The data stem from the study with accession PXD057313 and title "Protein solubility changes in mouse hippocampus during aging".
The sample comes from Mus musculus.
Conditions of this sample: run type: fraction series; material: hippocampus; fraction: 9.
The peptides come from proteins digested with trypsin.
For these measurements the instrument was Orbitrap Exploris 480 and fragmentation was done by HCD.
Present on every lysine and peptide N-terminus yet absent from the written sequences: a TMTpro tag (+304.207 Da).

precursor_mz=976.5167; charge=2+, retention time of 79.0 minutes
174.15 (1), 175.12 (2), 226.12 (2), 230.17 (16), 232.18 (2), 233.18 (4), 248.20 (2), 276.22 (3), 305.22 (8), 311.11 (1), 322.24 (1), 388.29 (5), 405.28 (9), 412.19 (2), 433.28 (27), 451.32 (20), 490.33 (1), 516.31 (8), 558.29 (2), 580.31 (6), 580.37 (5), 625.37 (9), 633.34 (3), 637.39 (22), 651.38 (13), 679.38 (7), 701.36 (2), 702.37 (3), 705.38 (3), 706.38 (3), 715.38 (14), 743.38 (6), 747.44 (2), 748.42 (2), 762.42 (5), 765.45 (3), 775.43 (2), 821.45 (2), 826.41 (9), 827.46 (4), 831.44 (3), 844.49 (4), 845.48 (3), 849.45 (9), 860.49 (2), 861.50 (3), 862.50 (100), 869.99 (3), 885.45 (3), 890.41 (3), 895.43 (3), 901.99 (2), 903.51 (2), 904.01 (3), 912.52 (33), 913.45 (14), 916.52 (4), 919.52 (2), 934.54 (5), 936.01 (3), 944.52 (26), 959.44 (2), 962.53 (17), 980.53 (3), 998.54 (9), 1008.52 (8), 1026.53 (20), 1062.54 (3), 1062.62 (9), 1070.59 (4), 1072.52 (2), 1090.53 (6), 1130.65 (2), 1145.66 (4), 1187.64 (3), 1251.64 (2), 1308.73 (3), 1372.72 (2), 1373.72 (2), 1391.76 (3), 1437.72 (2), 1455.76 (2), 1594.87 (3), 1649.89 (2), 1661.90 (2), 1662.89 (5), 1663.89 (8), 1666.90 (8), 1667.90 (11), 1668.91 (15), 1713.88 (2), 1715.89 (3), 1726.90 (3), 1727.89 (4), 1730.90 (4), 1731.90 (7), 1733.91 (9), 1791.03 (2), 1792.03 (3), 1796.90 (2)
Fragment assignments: 305.22 (whole tag); 405.28 (a(1)); 412.19 (internal PQGE); 433.28 (b(1)); 451.32 (y(1)); 516.31 (b(2)-CH4SO); 580.31 (b(2)); 580.37 (y(2)); 637.39 (y(3)); 679.38 (b(3)-CH4SO); 715.38 (a(3)); 743.38 (b(3)); 747.44 (y(4)-H2O); 748.42 (y(4)-NH3); 765.45 (y(4)); 826.41 (b(4)-CH4SO); 844.49 (y(5)-H2O); 845.48 (y(5)-NH3); 862.50 (y(5)); 890.41 (b(4)); 913.45 (b(5)-CH4SO); 944.52 (precursor-CH4SO^2); 959.44 (b(5)-H2O); 1026.53 (b(6)-CH4SO); 1062.54 (a(6)); 1062.62 (y(7)); 1072.52 (b(6)-H2O); 1090.53 (b(6)); 1145.66 (y(8)-CH4SO); 1251.64 (b(8)-CH4SO); 1372.72 (y(9)); 1373.72 (y(9) iso1); 1437.72 (b(10)-CH4SO); 1455.76 (y(10)-CH4SO)
Top hit: QM(+15.99)YM(+15.99)SLPQGEK, near certain, 99%
Molecular formula: C72[13C]14H140N16[15N]4O26S2 | Calculated mass: 1951.0040 Da | Error: +7.6 ppm | Bonds covered: 9 of 10 | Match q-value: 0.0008